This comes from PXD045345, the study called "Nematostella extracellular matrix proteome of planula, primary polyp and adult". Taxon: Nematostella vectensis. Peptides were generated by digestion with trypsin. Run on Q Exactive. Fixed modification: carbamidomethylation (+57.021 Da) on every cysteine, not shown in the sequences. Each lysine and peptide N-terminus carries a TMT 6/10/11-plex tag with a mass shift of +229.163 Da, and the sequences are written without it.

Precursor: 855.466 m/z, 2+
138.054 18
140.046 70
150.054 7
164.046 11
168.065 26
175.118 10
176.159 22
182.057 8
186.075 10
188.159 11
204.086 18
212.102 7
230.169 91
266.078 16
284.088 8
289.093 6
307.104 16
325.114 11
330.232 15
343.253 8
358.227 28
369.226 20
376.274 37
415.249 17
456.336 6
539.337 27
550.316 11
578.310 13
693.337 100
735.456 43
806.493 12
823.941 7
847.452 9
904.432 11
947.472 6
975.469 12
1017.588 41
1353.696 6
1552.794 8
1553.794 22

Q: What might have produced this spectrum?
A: QGYDPNAPVYK (very strong, 99%)

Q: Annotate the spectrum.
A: 212.102 [int PN], 230.169 [whole tag], 330.232 [a1], 358.227 [b1], 376.274 [y1], 415.249 [b2], 539.337 [y2], 550.316 [a3], 578.310 [b3], 693.337 [b4], 735.456 [y4], 806.493 [y5], 904.432 [b6], 947.472 [a7], 975.469 [b7], 1017.588 [y7]

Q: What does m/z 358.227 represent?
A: The ion observed at m/z 358.227 is b1. It represents the first residue (Q), charge 1+.

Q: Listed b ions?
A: b1, b2, b3, b4, b6 and b7.